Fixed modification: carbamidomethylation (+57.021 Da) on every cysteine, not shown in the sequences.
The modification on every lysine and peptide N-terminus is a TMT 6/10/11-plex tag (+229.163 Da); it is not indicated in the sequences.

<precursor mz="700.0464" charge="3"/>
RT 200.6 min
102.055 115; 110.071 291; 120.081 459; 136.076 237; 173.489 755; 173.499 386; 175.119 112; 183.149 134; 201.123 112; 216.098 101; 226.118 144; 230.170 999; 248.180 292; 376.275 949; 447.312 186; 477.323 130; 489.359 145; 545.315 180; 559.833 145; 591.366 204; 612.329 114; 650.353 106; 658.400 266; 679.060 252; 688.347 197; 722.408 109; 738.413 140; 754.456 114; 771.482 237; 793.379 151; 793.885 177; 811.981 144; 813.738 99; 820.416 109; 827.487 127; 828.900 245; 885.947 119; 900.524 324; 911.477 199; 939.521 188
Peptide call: VDTILEFSQNMNTK
Probability: 0.99
Could also be: none in contention
Modified residues: only the fixed ones
Formula: C86[13C]8H154N20[15N]2O29S
Calculated mass: 2097.1182 Da
Precursor mass error: -0.4 ppm
Intensity explained: 42%
Bond coverage: 8 of 13
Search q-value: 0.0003
From protein: Exportin-1 (XPO1, A0A218PI30)
Location: 63-76
Protein's organism: Sus scrofa
Peaks accounted for: imm(E) = 102.055, imm(F) = 120.081, whole tag = 230.170, y1 = 376.275, y2 = 477.323, b3 = 545.315, y3 = 591.366, b4 = 658.400, y4 = 722.408, b5 = 771.482, b6 = 900.524

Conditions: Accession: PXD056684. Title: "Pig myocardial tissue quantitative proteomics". Sample origin: Sus scrofa domesticus. Sample conditions: strain: Large White; material: myocardial tissue. enzyme=trypsin. Mass spectrometer Orbitrap Fusion, fragmentation HCD.